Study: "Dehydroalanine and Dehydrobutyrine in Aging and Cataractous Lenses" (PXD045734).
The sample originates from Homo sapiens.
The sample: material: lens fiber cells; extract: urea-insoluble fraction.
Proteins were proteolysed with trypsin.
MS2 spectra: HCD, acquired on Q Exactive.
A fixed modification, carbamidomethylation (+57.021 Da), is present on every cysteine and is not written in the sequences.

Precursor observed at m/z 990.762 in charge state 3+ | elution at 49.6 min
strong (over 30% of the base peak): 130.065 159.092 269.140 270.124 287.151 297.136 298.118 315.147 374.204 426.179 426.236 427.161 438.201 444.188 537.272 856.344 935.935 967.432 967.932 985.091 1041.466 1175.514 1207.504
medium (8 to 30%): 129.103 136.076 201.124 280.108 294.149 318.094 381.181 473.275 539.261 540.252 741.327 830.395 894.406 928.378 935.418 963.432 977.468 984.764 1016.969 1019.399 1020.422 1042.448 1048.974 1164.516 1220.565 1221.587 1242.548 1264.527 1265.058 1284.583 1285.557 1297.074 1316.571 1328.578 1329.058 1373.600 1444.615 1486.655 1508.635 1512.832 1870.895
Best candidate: unassigned
Observed mass: 2969.264 Da